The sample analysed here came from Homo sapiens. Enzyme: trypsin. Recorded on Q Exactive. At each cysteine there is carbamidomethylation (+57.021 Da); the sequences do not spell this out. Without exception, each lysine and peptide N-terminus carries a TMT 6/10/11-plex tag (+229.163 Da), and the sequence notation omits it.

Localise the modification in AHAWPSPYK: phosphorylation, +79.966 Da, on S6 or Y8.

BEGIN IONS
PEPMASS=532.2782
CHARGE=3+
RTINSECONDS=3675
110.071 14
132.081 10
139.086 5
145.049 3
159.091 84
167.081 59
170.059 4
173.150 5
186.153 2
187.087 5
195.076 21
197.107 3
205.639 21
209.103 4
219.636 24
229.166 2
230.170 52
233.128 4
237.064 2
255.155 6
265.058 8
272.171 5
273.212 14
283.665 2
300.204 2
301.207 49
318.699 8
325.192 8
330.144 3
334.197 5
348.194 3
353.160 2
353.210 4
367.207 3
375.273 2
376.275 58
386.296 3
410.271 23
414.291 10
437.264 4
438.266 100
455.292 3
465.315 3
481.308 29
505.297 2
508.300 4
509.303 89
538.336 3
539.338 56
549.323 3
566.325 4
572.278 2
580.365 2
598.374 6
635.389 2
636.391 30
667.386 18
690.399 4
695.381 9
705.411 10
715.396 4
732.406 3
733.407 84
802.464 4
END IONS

Judged by y3++ at 318.699, y2 at 539.338 and y3 at 636.391, the fit is to S6 and not to Y8. The residue carrying it is S6: AHAWPS[Phospho]PYK.

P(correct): 99%
Peaks accounted for: 376.275: y1, 539.338: y2, 636.391: y3, 318.699: y3++, 301.207: b1, 438.266: b2, 219.636: b2++, 509.303: b3, 255.155: b3++, 695.381: b4, 348.194: b4++, 705.411: y4-H3PO4, 353.210: y4-H3PO4++, 802.464: y5-H3PO4, 273.212: a1, 410.271: a2, 481.308: a3, 667.386: a4, 209.103: HA internal, 237.064: PS[Phospho]-CO internal, 265.058: PS[Phospho] internal, 110.071: imm. H, 159.091: imm. W, 230.170: intact tag